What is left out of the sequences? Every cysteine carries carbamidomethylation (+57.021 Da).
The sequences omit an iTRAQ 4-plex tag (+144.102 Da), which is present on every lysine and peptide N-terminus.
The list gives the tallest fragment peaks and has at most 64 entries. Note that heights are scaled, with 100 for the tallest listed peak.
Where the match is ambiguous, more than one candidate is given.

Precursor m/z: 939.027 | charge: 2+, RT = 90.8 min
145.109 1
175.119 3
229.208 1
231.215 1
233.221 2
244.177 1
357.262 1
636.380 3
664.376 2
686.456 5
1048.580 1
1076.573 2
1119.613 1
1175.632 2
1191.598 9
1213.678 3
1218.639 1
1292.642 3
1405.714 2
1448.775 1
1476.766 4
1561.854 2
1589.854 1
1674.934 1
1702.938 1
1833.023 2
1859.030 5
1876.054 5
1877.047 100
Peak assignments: 175.119 = y1 +R | 686.456 = y6 | 1213.678 = y11 | 244.177 = b1 +V | 357.262 = b2 +L | 664.376 = b5 +VGE[+21.9819] | 1076.573 = b9 | 1191.598 = b10 +D | 1292.642 = b11 +T | 1476.766 = b13 +IA | 1589.854 = b14 +I | 1702.938 = b15 +L | 636.380 = a5 | 1048.580 = a9 | 1448.775 = a13 | 1561.854 = a14 | 1674.934 = a15 | 1877.047 = parent | 145.109 = cleaved tag
Candidate sequences:
1) VLVGEPSVEDTIAILR plus a sodium ion in place of a proton (+21.982 Da), site not determined [strong, 90%]
Precursor neutral mass: 1876.039 Da

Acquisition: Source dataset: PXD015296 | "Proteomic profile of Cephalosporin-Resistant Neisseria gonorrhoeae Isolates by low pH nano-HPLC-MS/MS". Sampled organism(s): Neisseria gonorrhoeae. The sample: material: cells; medium: GC agar; time: 20 h growth; extract: whole-cell lysate, tryptic peptides; itraq channels: reference strain ATCC 49226 (114) and three cephalosporin-resistant clinical isolates (115, 116, 117). The enzyme used for digestion was trypsin. Spectra were acquired on Q Exactive.